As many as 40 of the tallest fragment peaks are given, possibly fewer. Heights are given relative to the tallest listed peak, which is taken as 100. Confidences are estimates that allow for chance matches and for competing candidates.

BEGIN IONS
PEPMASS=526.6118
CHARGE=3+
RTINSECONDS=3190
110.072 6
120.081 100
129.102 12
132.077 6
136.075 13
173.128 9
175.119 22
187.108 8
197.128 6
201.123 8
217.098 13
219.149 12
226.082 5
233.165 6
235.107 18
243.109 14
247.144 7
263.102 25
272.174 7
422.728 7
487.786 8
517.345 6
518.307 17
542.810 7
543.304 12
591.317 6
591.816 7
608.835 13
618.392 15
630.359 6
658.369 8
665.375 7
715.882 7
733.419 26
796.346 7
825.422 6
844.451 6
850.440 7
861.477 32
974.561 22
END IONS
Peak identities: 175.119 is y(1) +R, 517.345 is y(4) +TIK, 618.392 is y(5) +T, 733.419 is y(6) +N[+0.9840], 861.477 is y(7) +Q, 974.561 is y(8) +L, 487.786 is y(8)++, 608.835 is y(10)++ +NQ, 658.369 is y(11)++ +V, 715.882 is y(12)++ +D, 263.102 is b(2) +FD, 844.451 is y(7)-NH3, 422.728 is y(7)-NH3++, 542.810 is y(9)-H2O++, 543.304 is y(9)-NH3++, 235.107 is a(2), 243.109 is internal NQ, 120.081 is F immonium
Match: FDVNQLQN[+0.9840]TTIKR
Estimated probability: 99%
Mods: deamidation on N8 | Intensity explained: 66% | Cleavages seen: 9 of 12 | Protein match: Angiotensin-converting enzyme (ACE, P12821) | Taxon: Homo sapiens | Precursor neutral mass: 1576.814 Da | Residues the ladder does not order: N4-Q5, T10-K12

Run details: In terms of species, the sample is from Homo sapiens. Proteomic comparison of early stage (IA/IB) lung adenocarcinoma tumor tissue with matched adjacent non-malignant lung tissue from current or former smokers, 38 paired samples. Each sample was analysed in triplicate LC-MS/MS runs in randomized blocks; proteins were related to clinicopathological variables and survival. Experimental condition: material: lung tissue; clinical group: lung adenocarcinoma tumor; method: nanoLC-MS/MS, Q Exactive Plus, data-dependent, label-free. The digesting enzyme was trypsin. The method of fragmentation was HCD.